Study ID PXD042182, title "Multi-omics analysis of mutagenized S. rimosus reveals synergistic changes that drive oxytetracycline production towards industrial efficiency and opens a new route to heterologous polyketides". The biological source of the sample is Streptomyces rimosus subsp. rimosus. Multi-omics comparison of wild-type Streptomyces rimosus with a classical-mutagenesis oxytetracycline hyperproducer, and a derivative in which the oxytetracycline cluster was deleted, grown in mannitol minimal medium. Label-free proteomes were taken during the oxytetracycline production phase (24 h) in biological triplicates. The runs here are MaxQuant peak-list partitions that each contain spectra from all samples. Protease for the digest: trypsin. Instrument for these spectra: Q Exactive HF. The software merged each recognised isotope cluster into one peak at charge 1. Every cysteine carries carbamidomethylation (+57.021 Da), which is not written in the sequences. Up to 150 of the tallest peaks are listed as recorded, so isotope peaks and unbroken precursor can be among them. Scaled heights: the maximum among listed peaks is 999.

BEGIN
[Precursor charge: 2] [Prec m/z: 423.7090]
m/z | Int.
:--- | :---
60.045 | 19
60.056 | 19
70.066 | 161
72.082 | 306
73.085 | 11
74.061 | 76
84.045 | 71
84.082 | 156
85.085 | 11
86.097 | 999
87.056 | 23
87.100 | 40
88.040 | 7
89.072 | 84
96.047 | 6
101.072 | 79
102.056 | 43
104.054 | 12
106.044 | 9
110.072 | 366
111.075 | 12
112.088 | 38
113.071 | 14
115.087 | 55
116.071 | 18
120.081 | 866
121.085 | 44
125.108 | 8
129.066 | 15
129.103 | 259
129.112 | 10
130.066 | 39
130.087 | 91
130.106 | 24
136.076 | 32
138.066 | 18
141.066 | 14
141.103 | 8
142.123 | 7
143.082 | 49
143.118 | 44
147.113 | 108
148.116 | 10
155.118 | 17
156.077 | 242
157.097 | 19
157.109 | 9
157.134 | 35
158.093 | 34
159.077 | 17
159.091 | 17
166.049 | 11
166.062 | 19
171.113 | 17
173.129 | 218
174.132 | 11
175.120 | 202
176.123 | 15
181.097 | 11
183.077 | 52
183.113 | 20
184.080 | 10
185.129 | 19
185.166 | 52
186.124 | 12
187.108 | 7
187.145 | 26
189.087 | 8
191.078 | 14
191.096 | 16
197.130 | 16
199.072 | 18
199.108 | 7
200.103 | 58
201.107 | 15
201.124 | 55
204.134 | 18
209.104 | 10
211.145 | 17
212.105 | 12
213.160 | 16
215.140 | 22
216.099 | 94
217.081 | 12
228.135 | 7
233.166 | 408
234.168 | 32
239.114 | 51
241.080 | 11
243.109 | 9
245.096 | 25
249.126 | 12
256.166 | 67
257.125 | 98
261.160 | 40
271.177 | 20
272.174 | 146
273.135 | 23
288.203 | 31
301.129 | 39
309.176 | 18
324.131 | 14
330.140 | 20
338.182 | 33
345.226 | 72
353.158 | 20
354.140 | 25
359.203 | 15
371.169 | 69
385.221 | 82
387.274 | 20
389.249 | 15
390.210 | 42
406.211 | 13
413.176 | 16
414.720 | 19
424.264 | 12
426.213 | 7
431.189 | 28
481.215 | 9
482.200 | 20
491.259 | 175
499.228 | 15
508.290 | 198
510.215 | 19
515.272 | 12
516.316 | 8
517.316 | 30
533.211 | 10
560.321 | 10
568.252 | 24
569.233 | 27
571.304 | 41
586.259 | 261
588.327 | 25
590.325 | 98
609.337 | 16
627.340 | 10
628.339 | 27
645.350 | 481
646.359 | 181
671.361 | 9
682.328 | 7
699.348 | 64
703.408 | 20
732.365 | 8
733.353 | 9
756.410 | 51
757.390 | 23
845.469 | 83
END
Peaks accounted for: y1+ at 156.077, y2+ at 257.125, y3+ at 371.169, y4+ at 499.228, y5+ at 586.259, y6+ at 699.348, b2+ at 261.160, y1-H2O+ at 138.066, y2-H2O+ at 239.114, y3-H2O+ at 353.158, y3-NH3+ at 354.140, y4-H2O+ at 481.215, y4-NH3+ at 482.200, y5-H2O+ at 568.252, y5-NH3+ at 569.233, a2+ at 233.166, int(LS-CO) at 173.129, int(LS-H2O) at 183.113, int(LS) at 201.124, int(SQ) at 216.099, int(QN) at 243.109, int(SQN) at 330.140, int(SQNT) at 431.189, S immonium at 60.045, T immonium at 74.061, Q-NH3 immonium at 84.045, L/I immonium at 86.097, N immonium at 87.056, Q immonium at 101.072, H immonium at 110.072, F immonium at 120.081, L/I immonium 13C at 87.100, H immonium 13C at 111.075, F immonium 13C at 121.085, int(LS-CO) 13C at 174.132, a2+ 13C at 234.168
Likeliest peptide: FLSQNTH - 95%
Modifications: none; Formula: C37H55N11O12; Monoisotopic mass: 845.4032 Da; Precursor error: +0.3 ppm; Cleavages seen: 6 of 6; Protein: ATP synthase subunit beta (atpD, A0ABY3YZ45); Observed mass: 845.403 Da; Termini: one end was not made by the enzyme; Order not fixed by the main ion series: none